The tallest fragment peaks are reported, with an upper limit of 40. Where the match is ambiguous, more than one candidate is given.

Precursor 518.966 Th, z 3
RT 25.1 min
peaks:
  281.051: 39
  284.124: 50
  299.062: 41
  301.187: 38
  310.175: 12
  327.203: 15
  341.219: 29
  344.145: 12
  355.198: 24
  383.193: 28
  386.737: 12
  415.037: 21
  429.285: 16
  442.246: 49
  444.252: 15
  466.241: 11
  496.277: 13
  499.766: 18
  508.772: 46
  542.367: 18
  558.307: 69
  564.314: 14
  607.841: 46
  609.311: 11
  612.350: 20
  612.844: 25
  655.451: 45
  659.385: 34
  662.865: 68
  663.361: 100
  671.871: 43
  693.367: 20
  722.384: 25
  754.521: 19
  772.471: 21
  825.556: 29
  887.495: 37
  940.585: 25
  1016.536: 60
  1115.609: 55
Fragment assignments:
  327.203 int(VQV)
  341.219 b3
  344.145 int(VED)
  386.737 y6²⁺
  444.252 y7²⁺
  499.766 y8-H2O²⁺
  508.772 y8²⁺
  558.307 y9²⁺
  607.841 y10²⁺
  659.385 y5
  662.865 y11-H2O²⁺
  663.361 y11-NH3²⁺
  671.871 y11²⁺
  772.471 y6
  887.495 y7
  1016.536 y8
  1115.609 y9
Shortlist: {"LVQVVEDINELKR": "99%"}
Modifications: none; Molecular formula: C68H119N19O22; Calculated mass: 1553.8777 Da; Share of listed intensity explained: 53%; Bond coverage: 7 of 12; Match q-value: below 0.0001; Residues whose order the peaks leave open: L1-V2, N9-R13

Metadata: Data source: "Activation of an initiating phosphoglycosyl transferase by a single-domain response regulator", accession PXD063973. Sample from Myxococcus xanthus DK 1622. Conditions of this sample: strain: DK1622 background; material: cells. Digestion protease: trypsin. Instrument: Orbitrap Exploris 480 (fragmentation by HCD).